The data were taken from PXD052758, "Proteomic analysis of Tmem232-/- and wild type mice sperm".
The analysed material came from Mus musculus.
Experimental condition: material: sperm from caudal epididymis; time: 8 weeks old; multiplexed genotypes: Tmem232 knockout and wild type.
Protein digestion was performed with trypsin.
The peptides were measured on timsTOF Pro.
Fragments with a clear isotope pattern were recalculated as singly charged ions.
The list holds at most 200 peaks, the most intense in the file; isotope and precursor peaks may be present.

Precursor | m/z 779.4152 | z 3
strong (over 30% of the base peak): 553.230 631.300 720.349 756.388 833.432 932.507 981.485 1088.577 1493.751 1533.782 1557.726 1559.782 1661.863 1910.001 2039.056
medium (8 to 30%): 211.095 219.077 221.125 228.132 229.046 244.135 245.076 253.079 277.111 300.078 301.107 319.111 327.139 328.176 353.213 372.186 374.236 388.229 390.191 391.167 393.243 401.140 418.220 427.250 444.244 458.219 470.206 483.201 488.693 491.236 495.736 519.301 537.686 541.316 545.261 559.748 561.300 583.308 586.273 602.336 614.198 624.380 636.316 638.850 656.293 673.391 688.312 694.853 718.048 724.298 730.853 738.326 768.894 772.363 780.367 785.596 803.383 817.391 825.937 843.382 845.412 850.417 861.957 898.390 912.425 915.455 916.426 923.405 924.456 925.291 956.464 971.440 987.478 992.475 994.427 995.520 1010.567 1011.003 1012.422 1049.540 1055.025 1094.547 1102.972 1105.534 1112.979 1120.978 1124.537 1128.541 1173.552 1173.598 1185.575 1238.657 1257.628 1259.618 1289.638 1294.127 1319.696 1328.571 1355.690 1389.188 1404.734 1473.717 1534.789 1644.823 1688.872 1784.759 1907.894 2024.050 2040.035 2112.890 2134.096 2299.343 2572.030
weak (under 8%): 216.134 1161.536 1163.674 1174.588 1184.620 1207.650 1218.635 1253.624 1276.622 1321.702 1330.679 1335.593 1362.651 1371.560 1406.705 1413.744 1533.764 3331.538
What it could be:
#1 ALIEFTKPFVEEVISDKENK, strong, 90%
Modified residues: none
Chemical formula: C107H170N24O34
Precursor error: -3.1 ppm
Intensity explained: 24%
Protein match: Glomulin (Glmn, Q8BZM1)
Protein positions: 179-198
Species: Mus musculus
Neutral mass: 2335.224 Da
Order not fixed by the main ion series: A1-I3, F5-T6, P8-F9, V10-E12, S15-K17, E18-K20
Peak assignments: 720.35 [y6], 833.43 [y7], 1533.78 [y13], 2039.06 [y17], 1661.86 [y14], 1910.00 [y16], 932.51 [y8], 427.25 [b4], 2134.10 [y18-18], 1011.00 [y17-18^2], 1644.82 [y14-17], 372.19 [y3-18], 636.32 [y11-18^2], 1404.73 [b12], 1173.55 [y10-17], 1534.79 [y13 M+1], 444.24 [internal ISDK], 390.19 [y3], 1289.64 [y11]